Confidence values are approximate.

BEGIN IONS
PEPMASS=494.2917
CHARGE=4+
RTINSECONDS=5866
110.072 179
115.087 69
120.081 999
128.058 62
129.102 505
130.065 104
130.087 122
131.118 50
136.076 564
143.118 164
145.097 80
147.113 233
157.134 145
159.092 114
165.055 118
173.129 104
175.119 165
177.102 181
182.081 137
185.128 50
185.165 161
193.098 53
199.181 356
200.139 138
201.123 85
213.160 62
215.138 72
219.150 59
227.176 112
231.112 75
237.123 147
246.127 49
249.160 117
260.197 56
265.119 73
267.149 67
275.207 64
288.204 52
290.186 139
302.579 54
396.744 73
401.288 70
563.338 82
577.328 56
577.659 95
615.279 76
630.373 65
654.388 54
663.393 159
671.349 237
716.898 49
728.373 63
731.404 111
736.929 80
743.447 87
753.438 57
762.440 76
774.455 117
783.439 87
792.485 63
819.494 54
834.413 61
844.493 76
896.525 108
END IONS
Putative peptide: LLQFFSLTKLEELHKK
Confidence in the match: 99%
Could also be: n/a
Mods: none
Elemental formula: C94H152N22O24
Theoretical neutral mass: 1973.1350 Da
Intensity explained: 39%
Cleavages seen: 9 of 15
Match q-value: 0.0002
Measured neutral mass: 1973.138 Da
Order not fixed by the main ion series: Q3-F4, S6-L7, T8-K9, E12-H14
Labelled peaks: 147.113 (y(1) +K), 275.207 (y(2) +K), 654.388 (y(5) +ELH), 783.439 (y(6) +E), 896.525 (y(7) +L), 563.338 (y(9)²⁺ +TK), 663.393 (y(11)²⁺ +SL), 736.929 (y(12)²⁺ +F), 227.176 (b(2) +LL), 129.102 (y(1)-H2O), 130.087 (y(1)-NH3), 716.898 (b(12)-NH3²⁺), 199.181 (a(2)), 110.072 (imm H), 120.081 (imm F)

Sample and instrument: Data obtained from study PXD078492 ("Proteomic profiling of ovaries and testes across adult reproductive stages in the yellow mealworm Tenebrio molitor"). Source organism: Tenebrio molitor. Proteolysis was carried out with trypsin. Fragmentation was carried out by HCD, with Q Exactive HF as the instrument.